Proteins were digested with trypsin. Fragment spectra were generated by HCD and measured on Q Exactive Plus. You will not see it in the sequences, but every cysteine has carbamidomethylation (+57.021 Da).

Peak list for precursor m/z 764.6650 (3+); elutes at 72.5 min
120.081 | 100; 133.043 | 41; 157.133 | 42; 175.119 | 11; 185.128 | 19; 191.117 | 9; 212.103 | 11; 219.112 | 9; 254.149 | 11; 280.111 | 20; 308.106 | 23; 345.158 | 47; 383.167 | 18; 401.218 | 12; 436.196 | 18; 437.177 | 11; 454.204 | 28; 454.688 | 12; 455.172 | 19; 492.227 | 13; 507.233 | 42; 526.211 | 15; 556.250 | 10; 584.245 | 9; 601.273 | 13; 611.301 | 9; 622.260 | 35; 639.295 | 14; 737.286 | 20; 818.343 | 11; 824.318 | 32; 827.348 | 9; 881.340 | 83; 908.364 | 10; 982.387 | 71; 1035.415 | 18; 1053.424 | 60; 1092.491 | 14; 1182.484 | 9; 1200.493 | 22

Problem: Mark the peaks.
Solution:
  175.119 y(1)
  436.196 y(3)
  507.233 y(4)
  622.260 y(5)
  737.286 y(6)
  824.318 y(7)
  881.340 y(8)
  982.387 y(9)
  1053.424 y(10)
  1200.493 y(11)
  827.348 y(16)++
  185.128 b(2)
  345.158 b(3)
  492.227 b(4)
  639.295 b(5)
  1092.491 b(10)
  1035.415 y(10)-H2O
  1182.484 y(11)-H2O
  818.343 y(16)-H2O++
  157.133 a(2)
  611.301 a(5)
  191.117 AF-CO internal
  212.103 PN internal
  219.112 AF internal
  280.111 CF-CO internal
  308.106 CF internal
  383.167 PNGN internal
  454.204 PNGNA internal
  455.172 CFF internal
  601.273 PNGNAF internal
  120.081 Imm-F
  133.043 Imm-C(cam)

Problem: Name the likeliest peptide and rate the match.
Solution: AICFFPNGNAFATGSDDATCR
Confidence in the match: 0.99